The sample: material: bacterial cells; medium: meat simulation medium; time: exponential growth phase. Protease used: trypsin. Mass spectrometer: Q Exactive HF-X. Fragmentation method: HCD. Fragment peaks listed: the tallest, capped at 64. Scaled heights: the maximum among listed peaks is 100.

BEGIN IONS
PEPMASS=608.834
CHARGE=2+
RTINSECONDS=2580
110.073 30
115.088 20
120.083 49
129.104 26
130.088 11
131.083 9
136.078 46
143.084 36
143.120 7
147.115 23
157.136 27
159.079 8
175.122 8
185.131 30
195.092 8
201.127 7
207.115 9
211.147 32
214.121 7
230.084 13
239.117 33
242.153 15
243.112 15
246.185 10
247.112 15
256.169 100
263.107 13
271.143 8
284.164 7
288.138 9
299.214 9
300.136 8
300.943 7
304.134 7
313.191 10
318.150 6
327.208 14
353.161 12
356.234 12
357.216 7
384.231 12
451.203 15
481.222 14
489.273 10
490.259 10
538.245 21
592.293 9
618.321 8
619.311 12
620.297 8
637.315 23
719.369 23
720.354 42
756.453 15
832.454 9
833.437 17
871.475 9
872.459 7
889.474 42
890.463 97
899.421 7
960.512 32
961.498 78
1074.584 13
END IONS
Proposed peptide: AALAGLTEDQ(deam)VK
Assignment confidence: weak
Labelled peaks: a2 115.088; y1-H2O 129.104; y1-NH3 130.088; b2 143.084; y1 147.115; LAG internal 242.153; y2 246.185; b3 256.169; a4 299.214; ALAG internal 313.191; b4 327.208; a5 356.234; b5 384.231; y4 490.259; y6 720.354; y7 833.437; y8 890.463; y9 961.498; y10 1074.584